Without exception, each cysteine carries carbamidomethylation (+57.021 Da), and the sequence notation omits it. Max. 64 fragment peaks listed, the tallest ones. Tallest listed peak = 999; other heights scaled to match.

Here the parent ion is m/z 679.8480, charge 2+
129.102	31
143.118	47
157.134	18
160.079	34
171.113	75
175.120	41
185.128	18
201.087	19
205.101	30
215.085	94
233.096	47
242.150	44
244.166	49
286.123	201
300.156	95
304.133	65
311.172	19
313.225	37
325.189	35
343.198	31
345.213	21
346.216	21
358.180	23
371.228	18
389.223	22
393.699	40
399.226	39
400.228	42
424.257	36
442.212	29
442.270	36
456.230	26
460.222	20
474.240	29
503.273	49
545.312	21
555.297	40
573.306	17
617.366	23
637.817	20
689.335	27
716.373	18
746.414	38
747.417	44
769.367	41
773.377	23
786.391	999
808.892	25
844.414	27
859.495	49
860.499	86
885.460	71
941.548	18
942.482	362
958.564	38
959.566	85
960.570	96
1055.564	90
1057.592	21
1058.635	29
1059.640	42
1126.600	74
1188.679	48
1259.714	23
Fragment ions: y1 +R = 175.120, y4 +AWA = 503.273, y6 +GE = 689.335, y7 +P = 786.391, y7 2+ = 393.699, y8 +V = 885.460, y9 +G = 942.482, y10 +L = 1055.564, y11 +A = 1126.600, b2 +MT = 233.096, b3 +A = 304.133, b5 +LG = 474.240, b6 +V = 573.306, y7-NH3 = 769.367, b2-H2O = 215.085, b3-H2O = 286.123, b5-H2O = 456.230, b6-H2O = 555.297, a2 = 205.101, a6 = 545.312, int. LG-CO = 143.118, int. AL-CO = 157.134, int. LG = 171.113, int. AL = 185.128, int. EA = 201.087, int. ALG = 242.150, int. GVPG = 311.172, int. TALG = 343.198
Possible identities: {"MTALGVPGEAWAR": 0.99}
Calculated mass: 1357.6813 Da; Mass error: +0.1 ppm; Matched intensity: 66%; Backbone bonds with an ion: 8 of 12; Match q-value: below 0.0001; Residues the ladder does not order: M1-T2, G8-E9, A10-A12

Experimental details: Taxonomy: Mycobacterium tuberculosis H37Rv. Cleaved with trypsin. Acquired on Orbitrap Eclipse.